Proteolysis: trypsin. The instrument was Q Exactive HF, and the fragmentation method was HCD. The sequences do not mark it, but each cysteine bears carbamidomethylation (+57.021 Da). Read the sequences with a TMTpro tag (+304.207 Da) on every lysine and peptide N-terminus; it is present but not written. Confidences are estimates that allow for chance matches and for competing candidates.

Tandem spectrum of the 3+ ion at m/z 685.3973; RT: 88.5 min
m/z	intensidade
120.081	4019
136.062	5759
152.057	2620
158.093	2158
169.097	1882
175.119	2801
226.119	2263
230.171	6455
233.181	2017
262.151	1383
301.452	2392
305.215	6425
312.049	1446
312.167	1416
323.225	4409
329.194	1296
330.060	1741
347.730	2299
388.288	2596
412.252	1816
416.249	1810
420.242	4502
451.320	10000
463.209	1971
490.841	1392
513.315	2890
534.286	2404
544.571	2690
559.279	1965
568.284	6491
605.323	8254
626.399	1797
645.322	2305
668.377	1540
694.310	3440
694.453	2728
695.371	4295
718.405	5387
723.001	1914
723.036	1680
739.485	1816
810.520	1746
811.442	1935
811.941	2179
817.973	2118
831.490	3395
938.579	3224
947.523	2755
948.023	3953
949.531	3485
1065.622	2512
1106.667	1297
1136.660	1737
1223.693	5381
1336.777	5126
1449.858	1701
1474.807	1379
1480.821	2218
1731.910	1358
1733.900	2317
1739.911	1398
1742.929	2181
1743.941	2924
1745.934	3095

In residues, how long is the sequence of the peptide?
Length: 13 residues.

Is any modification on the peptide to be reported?
Modifications to report: none.

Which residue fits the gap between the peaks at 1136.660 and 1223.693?
Difference 87.033, in line with serine (S) (residue mass 87.032).

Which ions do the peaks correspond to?
y1 +K 451.320; y3 +SR 694.453; y3++ 347.730; y4++ +E 412.252; y6 +IE 1065.622; y7 +A 1136.660; y8 +S 1223.693; y9 +L 1336.777; y10 +L 1449.858; y12++ +NA 817.973; b1 +D 420.242; b2 +N 534.286; b3 +A 605.323; b4 +L 718.405; b5 +L 831.490; tag ion 305.215

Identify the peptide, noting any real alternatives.
  DNALLSAIEESRK (prob. 0.99)